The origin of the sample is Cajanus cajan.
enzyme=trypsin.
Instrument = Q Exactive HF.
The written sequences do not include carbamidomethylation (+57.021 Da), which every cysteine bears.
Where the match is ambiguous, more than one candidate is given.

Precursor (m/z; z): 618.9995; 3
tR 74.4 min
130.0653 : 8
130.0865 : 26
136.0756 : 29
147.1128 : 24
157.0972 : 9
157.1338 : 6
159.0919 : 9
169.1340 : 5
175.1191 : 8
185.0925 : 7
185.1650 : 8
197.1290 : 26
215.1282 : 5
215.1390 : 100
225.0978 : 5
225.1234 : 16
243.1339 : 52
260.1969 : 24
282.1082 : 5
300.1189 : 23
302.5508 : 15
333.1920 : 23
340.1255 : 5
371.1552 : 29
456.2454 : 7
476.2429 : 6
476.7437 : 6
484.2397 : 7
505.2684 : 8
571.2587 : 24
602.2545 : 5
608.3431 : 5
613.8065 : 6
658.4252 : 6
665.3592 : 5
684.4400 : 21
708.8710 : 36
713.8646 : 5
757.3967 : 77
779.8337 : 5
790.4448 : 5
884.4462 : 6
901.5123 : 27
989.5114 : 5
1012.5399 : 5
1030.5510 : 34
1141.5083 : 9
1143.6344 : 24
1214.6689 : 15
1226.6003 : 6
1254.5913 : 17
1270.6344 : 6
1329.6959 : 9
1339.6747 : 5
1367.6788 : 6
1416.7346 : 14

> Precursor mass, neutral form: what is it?
The calculation (m/z − 1.00728) × 3 returns 1853.977 Da.

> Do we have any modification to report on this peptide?
Modifications to report: none.

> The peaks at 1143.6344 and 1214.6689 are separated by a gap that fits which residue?
With a residue mass of 71.0371, alanine (A) matches the gap of 71.0345.

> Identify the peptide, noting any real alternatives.
1. ELVPSDALENEREILK: 99%

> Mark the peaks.
y1-NH3: 130.0865
y1: 147.1128
internal PS-CO: 157.0972
internal VP-CO: 169.1340
internal PS: 185.0925
internal VP: 197.1290
a2: 215.1390
b2-H2O: 225.1234
b2: 243.1339
y2: 260.1969
internal PSD-H2O: 282.1082
internal PSD: 300.1189
internal PSDA: 371.1552
internal PSDAL: 484.2397
y13 3+: 505.2684
y5: 658.4252
y11 2+: 665.3592
y12 2+: 708.8710
y13 2+: 757.3967
y7: 901.5123
y8-H2O: 1012.5399
y8: 1030.5510
y9: 1143.6344
y10: 1214.6689
y11: 1329.6959
y12: 1416.7346